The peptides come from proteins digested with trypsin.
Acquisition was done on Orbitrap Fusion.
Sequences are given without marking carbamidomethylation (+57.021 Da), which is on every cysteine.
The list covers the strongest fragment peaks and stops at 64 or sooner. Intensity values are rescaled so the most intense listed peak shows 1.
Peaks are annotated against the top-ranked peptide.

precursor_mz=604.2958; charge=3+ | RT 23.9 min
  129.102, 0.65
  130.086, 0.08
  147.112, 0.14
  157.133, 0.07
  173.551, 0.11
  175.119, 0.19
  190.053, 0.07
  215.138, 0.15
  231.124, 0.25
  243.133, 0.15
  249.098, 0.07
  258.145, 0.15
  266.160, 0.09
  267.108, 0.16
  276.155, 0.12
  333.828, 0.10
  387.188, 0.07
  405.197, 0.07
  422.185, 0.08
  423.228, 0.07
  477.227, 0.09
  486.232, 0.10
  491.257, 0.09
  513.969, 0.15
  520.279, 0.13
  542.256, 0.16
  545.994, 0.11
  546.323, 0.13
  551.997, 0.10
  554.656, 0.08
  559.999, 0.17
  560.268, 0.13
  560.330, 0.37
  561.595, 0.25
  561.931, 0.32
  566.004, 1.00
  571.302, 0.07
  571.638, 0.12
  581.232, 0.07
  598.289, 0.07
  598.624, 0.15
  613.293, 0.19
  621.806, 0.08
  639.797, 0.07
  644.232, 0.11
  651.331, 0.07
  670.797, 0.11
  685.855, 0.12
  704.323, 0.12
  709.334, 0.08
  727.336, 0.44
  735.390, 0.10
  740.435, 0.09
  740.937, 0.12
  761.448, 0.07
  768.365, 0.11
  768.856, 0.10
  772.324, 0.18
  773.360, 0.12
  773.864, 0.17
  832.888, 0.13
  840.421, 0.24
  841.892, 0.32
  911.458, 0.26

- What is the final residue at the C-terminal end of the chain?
  Lysine, i.e. K.

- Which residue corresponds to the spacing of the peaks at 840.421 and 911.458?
  It works out to 71.037, which fits alanine (A) (residue mass 71.037).

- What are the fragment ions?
  y1-H2O (129.10), y1-NH3 (130.09), y1 (147.11), y2-H2O (258.15), b2 (266.16), y2 (276.16), y3-H2O (387.19), y3 (405.20), b8-H2O++ (477.23), b8++ (486.23), y9++ (520.28), y4 (542.26), y14+++ (561.60), y14+++ 13C (561.93), prec-H2O+++ (598.29), prec-NH3+++ (598.62), y5 (613.29), y11++ (651.33), y6 (727.34), b13++ (768.37), b6 (772.32), y13++ (773.36), y13++ 13C (773.86), b14++ (832.89), y7 (840.42), y14++ (841.89), y8 (911.46)

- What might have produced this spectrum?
  KHEDFDKAINAHEEK (confident)